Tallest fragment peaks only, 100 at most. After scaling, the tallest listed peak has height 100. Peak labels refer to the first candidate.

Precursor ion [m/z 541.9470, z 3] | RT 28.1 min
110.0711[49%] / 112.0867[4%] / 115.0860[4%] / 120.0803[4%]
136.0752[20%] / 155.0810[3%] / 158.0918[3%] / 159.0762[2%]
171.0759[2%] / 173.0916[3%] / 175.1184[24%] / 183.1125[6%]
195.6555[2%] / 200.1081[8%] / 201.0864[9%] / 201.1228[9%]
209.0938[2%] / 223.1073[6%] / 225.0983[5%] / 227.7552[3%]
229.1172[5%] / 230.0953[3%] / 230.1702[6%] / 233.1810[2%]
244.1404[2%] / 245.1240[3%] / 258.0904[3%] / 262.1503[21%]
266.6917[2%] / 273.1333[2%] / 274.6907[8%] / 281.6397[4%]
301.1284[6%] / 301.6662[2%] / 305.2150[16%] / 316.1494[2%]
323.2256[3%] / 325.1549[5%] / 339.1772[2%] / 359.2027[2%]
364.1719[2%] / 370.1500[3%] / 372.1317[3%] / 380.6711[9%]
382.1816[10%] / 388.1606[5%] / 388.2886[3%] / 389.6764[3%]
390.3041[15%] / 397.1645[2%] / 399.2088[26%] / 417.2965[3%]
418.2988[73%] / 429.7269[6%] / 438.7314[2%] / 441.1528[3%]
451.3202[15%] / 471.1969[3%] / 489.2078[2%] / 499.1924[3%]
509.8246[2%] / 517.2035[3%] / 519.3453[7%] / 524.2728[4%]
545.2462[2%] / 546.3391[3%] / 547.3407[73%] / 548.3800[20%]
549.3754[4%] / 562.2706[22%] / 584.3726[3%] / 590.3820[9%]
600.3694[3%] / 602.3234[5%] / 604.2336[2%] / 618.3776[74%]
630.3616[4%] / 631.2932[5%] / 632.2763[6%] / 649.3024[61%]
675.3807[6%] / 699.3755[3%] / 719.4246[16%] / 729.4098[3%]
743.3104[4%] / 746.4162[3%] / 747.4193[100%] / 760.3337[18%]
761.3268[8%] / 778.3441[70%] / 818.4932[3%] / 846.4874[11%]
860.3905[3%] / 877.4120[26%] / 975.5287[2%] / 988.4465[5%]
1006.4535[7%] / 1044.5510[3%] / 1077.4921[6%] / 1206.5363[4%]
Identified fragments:
- 110.0711: imm(H)
- 112.0867: imm(R-NH3)
- 136.0752: imm(Y)
- 158.0918: y(1)-NH3
- 173.0916: int EA-CO
- 175.1184: y(1)
- 200.1081: y(3)^2+
- 201.0864: int EA
- 201.1228: int EV-CO
- 225.0983: int HS
- 229.1172: int EV
- 244.1404: y(2)-H2O
- 245.1240: y(2)-NH3
- 262.1503: y(2)
- 273.1333: int YH-CO
- 281.6397: y(4)^2+
- 301.1284: int YH
- 305.2150: whole tag
- 316.1494: y(5)-H2O^2+
- 325.1549: y(5)^2+
- 370.1500: int SYH-H2O
- 380.6711: y(6)-H2O^2+
- 382.1816: y(3)-NH3
- 388.1606: int SYH
- 389.6764: y(6)^2+
- 390.3041: a(1)
- 399.2088: y(3)
- 418.2988: b(1)
- 517.2035: int ESYH
- 519.3453: a(2)
- 545.2462: y(4)-NH3
- 547.3407: b(2)
- 562.2706: y(4)
- 590.3820: a(3)
- 600.3694: b(3)-H2O
- 618.3776: b(3)
- 631.2932: y(5)-H2O
- 632.2763: y(5)-NH3
- 649.3024: y(5)
- 719.4246: a(4)
- 729.4098: b(4)-H2O
- 747.4193: b(4)
- 760.3337: y(6)-H2O
- 778.3441: y(6)
- 818.4932: a(5)
- 846.4874: b(5)
- 860.3905: y(7)-NH3
- 877.4120: y(7)
- 975.5287: b(6)
- 988.4465: y(8)-H2O
- 1006.4535: y(8)
- 1044.5510: b(7)-H2O
- 1077.4921: y(9)
- 1206.5363: y(10)
Proposed peptides:
#1 [+304.2071]-LEAEVESYHSR	confident
PTMs: a TMTpro tag on the N-terminus
Elemental formula: C64[13C]7H111N17[15N]2O24
Theoretical neutral mass: 1622.8225 Da
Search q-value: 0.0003

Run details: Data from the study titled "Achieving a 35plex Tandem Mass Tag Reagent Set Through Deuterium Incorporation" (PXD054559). Source organism: Homo sapiens. Sample details: material: cells. The peptides come from proteins digested with trypsin. Fragmentation mode: HCD.